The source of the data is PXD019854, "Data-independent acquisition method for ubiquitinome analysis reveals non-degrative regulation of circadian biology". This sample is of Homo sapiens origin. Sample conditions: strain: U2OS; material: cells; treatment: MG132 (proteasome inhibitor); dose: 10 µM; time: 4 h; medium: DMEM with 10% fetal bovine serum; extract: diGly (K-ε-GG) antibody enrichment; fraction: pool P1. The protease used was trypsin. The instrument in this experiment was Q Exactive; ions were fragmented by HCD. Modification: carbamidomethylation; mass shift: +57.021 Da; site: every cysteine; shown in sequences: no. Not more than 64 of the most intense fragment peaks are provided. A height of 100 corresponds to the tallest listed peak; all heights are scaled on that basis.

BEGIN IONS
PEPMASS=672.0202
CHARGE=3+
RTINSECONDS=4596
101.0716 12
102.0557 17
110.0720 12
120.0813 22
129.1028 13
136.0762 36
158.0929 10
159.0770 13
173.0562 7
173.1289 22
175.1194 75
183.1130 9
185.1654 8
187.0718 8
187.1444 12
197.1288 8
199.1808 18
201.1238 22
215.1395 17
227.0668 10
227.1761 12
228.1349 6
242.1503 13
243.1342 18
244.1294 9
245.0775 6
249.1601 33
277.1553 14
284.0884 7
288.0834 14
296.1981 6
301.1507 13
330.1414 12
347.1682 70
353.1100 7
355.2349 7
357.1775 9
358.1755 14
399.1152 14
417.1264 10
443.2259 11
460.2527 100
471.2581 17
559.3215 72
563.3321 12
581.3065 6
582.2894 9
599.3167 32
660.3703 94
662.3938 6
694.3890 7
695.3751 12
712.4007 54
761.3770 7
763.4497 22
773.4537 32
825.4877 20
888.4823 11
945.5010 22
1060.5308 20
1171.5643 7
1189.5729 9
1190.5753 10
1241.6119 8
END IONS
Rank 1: K(+114.04)DLQLLEDGDLTVIGDR
P(correct): 0.99
Mods: a diglycine remnant of ubiquitin on K1 | Error: +0.5 ppm | Share of listed intensity explained: 79% | Cleavages seen: 14 of 16 | Protein: ATP-binding cassette sub-family C member 4 (ABCC4, O15439) | Observed mass: 2013.039 Da
Fragment matches: {"101.07": "imm(Q)", "102.06": "imm(E)", "158.09": "y1-NH3", "173.06": "int DG", "173.13": "int TV-CO", "175.12": "y1", "183.11": "int TV-H2O", "187.14": "int LT-CO", "197.13": "int LT-H2O", "199.18": "int LL-CO", "201.12": "int TV", "215.14": "int LT", "227.07": "int ED-H2O", "227.18": "int LL", "242.15": "int LQ", "243.13": "int LE", "245.08": "int ED", "288.08": "int DGD", "330.14": "y3-NH3", "347.17": "y3", "355.23": "int LQL", "357.18": "int DLQ", "358.18": "b2", "417.13": "int EDGD", "443.23": "y4-NH3", "460.25": "y4", "471.26": "b3", "559.32": "y5", "581.31": "b4-H2O", "582.29": "b4-NH3", "599.32": "b4", "660.37": "y6", "694.39": "b5-H2O", "695.38": "b5-NH3", "712.40": "b5", "773.45": "y7", "825.49": "b6", "888.48": "y8", "945.50": "y9", "1060.53": "y10", "1171.56": "y11-H2O", "1189.57": "y11", "1190.58": "y11 isotope", "1241.61": "b10"}